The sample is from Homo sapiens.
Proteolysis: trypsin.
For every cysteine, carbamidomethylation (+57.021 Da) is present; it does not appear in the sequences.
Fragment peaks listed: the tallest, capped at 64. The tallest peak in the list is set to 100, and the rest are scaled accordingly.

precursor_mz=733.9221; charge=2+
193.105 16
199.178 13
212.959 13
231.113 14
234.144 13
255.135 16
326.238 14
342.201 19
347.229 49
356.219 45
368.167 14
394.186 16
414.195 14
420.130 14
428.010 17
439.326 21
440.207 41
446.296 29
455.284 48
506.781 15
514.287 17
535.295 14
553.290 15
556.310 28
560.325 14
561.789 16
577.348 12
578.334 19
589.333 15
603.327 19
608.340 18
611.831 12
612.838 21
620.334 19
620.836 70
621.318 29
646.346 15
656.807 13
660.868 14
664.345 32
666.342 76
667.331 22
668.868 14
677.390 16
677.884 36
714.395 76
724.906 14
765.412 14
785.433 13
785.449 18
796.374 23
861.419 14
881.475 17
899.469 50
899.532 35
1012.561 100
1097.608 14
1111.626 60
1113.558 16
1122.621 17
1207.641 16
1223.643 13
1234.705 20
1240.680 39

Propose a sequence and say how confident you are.
#1 ILEVINAHMVLSK (confident)

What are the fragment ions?
234.144 (y2), 347.229 (y3), 446.296 (y4), 714.395 (y6), 785.433 (y7), 899.469 (y8), 1012.561 (y9), 506.781 (y9^2+), 1111.626 (y10), 556.310 (y10^2+), 1240.680 (y11), 620.836 (y11^2+), 677.390 (y12^2+), 356.219 (b3), 455.284 (b4), 660.868 (b12^2+), 881.475 (y8-H2O), 1223.643 (y11-NH3), 611.831 (y11-H2O^2+), 668.868 (y12-NH3^2+), 608.340 (b11-H2O^2+), 199.178 (a2), 724.906 (precursor-H2O^2+), 342.201 (internal LEV)